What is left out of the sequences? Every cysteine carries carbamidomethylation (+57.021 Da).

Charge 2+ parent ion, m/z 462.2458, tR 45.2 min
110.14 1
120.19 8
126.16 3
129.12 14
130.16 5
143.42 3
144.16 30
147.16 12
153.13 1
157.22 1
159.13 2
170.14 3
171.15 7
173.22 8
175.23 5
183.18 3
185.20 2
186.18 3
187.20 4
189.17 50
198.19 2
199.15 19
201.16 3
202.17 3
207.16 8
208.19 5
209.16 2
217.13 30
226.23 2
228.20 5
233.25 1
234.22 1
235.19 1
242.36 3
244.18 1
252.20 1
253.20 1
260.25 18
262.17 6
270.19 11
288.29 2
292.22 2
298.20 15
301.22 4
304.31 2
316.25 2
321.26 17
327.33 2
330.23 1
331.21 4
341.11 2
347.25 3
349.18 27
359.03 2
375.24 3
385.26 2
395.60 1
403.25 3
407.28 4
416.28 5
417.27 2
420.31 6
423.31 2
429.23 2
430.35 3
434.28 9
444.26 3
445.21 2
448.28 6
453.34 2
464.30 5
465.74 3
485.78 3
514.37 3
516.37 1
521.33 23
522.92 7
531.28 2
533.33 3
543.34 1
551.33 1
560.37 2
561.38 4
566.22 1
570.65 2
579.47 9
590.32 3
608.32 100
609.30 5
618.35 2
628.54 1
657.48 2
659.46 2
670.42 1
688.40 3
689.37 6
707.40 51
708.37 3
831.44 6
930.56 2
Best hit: DTVSGGFIK
Confidence: 0.99
PTMs: none
Elemental formula: C41H66N10O14
Calculated mass: 922.4760 Da
Mass error: +1.1 ppm
Cleavages seen: 7 of 8
Source protein: Uncharacterized protein (SPN3US_0054, G5DEE7)
Residues: 195-203
Species: Salmonella phage
Ion assignments:
120.19  imm F
129.12  y1-18
147.16  y1
189.17  a2
199.15  b2-18
217.13  b2
260.25  y2
298.20  b3-18
375.24  a4
403.25  b4
407.28  y3
464.30  y4
521.33  y5
590.32  y6-18
608.32  y6
609.30  y6 M+1
689.37  y7-18
707.40  y7
708.37  y7 M+1

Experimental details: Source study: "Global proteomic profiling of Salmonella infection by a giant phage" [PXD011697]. The specimen is from Salmonella phage SPN3US. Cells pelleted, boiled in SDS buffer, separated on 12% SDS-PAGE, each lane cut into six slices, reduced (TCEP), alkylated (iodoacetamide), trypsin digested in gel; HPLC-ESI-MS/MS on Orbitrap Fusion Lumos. Recorded for this sample: material: cells; medium: M9CA medium with glucose. Proteins were proteolysed with trypsin. Instrument used: Orbitrap Fusion Lumos. MS2 resolution: low (0.5 m/z tolerance).